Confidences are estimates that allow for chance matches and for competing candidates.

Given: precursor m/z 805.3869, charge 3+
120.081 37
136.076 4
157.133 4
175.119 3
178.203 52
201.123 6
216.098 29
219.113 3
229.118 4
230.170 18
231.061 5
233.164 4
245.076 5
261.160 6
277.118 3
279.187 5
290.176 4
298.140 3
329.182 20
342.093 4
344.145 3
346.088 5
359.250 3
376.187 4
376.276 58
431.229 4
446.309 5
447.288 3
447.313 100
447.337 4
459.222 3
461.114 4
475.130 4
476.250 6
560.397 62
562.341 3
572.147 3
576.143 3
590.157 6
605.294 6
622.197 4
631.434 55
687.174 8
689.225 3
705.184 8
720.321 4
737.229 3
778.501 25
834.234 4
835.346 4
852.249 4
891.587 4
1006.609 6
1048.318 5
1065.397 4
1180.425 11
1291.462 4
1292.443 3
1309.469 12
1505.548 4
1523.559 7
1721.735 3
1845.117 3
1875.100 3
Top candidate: TNLFEDDDDDEVDLFAIAK[+229.1629]
Match probability: 0.99
Modified residues: a TMT 6/10/11-plex tag on K19
Elemental formula: C103[13C]4H161N22[15N]O40
Mass error: +0.5 ppm
Source protein: WASH complex subunit 2 (Washc2, Q6PGL7)
Organism: Mus musculus
Neutral mass: 2413.139 Da
Residues whose order the peaks leave open: T1-N2
Peak identities: y2 = 447.313, y3 = 560.397, y1 = 376.276, y4 = 631.434, Imm-F = 120.081, b2 = 216.098, y5 = 778.501, b3 = 329.182, cleaved tag = 230.170, b11 = 1309.469, b10 = 1180.425, b13 = 1523.559, b4 = 476.250, y7 = 1006.609, int(EV-CO) = 201.123, int(LF) = 261.160, b5 = 605.294, int(ED) = 245.076, int(DDD) = 346.088, int(DD) = 231.061, b9 = 1065.397, int(EV) = 229.118, int(LF-CO) = 233.164, int(DLF) = 376.187, int(EDDD) = 475.130, b6 = 720.321, b11-H2O = 1291.462, b13-H2O = 1505.548, b7 = 835.346, y6 = 891.587, int(DDDD) = 461.114, int(FE) = 277.118, b11-NH3 = 1292.443, b4-NH3 = 459.222, int(FA) = 219.113, int(DEV) = 344.145, y1-NH3 = 359.250

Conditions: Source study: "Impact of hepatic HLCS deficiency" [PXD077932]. organism=Mus musculus. Sample conditions: run type: fraction series; material: liver; genotype: Hlcs floxed; time: 24 h fasted; tmt mix: eGFP-injected control and iCre-injected Hlcs liver knockout; fraction: 20. Enzyme used for proteolysis: trypsin. Instrument: Orbitrap Fusion Lumos; fragmentation: HCD.